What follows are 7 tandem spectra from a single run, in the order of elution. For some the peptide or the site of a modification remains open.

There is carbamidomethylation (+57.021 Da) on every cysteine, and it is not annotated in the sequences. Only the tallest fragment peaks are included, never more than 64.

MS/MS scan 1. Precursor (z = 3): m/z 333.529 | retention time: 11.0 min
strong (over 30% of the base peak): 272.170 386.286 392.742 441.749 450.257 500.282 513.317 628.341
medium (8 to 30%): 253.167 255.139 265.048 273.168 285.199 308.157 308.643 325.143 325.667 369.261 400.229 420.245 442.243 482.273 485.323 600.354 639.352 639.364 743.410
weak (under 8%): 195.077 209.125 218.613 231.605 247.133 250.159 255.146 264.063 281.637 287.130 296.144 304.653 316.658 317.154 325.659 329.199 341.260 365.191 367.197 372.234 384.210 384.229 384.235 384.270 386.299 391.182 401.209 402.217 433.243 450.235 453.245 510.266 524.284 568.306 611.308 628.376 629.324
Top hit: VRDDLKPR (prob. 0.55)
Measured neutral mass: 997.565 Da
Annotated peaks: y2 +PR 272.170 | y5 +DLK 628.376 | y6 +D 743.410 | y7++ +R 450.257 | y2-NH3 255.146 | y7-NH3++ 441.749

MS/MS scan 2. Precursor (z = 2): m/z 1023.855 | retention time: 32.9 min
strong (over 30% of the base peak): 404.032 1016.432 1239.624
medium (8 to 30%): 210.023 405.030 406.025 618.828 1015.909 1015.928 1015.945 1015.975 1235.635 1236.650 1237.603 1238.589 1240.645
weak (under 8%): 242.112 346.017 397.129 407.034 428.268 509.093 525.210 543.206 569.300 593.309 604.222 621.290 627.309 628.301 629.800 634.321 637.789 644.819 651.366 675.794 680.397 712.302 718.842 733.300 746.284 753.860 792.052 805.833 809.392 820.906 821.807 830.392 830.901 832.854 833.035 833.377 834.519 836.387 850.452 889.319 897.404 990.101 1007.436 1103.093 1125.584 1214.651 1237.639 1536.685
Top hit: unidentified
Measured neutral mass: 2045.695 Da

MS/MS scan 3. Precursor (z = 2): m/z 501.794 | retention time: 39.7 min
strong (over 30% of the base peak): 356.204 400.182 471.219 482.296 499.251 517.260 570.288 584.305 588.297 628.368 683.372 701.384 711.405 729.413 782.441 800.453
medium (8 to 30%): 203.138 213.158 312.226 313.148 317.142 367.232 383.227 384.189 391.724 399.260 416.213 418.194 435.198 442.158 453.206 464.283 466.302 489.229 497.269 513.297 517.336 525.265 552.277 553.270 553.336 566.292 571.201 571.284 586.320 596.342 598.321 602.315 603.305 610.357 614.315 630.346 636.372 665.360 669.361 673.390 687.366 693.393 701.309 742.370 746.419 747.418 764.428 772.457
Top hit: LVVSTQTALA (prob. 0.85)
PTMs: none | Measured neutral mass: 1001.573 Da | Order taken from the database: L1-V2, T5-Q6, L9-A10
Annotated peaks: y2 +LA 203.138 | b2 +LV 213.158 | b3 +V 312.226 | b4 +S 399.260 | b6 +TQ 628.368 | b7 +T 729.413 | b8 +A 800.453 | y6-H2O 586.320 | b5-H2O 482.296 | b6-H2O 610.357 | b7-H2O 711.405 | b8-H2O 782.441 | a8 772.457 | internal VSTQ 416.213 | internal STQT 418.194

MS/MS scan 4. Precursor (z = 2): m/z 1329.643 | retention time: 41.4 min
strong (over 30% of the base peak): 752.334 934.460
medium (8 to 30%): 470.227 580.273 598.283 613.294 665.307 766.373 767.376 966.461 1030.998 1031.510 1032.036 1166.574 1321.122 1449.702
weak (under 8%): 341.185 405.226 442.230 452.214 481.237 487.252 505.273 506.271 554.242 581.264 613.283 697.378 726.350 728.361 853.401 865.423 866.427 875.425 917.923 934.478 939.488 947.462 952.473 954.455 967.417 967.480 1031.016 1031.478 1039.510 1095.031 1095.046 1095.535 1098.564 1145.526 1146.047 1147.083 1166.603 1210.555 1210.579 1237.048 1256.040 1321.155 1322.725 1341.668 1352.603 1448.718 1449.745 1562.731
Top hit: none found
Measured neutral mass: 2657.271 Da

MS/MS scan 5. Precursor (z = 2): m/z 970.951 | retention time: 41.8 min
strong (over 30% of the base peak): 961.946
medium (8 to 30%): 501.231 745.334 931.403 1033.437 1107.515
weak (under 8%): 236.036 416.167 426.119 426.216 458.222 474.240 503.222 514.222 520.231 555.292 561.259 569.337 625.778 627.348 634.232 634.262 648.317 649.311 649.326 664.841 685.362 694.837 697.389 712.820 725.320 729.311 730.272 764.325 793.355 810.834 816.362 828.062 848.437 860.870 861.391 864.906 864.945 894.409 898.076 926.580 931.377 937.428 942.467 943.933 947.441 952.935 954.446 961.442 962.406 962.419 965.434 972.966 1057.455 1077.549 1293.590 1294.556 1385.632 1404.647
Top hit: no reliable match
Measured neutral mass: 1939.887 Da

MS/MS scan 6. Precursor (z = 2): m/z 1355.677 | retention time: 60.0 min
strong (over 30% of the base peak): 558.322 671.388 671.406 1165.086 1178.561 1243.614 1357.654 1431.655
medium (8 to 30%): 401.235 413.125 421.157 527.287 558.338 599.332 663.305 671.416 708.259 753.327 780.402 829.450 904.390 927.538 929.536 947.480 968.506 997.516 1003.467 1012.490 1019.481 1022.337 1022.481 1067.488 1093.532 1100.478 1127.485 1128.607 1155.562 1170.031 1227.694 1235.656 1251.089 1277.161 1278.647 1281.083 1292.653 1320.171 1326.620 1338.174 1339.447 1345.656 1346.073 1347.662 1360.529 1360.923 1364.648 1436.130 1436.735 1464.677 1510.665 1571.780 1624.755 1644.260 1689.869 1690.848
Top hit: unknown
Measured neutral mass: 2709.339 Da

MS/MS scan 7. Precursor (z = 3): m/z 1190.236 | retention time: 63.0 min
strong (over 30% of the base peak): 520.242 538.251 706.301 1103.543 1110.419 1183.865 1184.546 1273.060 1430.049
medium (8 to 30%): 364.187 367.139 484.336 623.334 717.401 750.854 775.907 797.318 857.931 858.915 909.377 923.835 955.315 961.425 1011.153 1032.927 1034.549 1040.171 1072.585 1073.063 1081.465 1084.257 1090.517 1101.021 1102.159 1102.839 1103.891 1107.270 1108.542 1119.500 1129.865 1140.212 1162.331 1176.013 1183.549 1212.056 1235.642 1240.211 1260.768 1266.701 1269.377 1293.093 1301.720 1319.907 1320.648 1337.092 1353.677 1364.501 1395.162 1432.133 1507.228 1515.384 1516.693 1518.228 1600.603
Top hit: unknown
Measured neutral mass: 3567.686 Da

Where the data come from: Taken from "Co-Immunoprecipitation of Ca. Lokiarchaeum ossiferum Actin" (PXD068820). The origin of the sample is Candidatus Lokiarchaeum ossiferum. Peptides were generated by digestion with trypsin. The peptides were measured on timsTOF HT.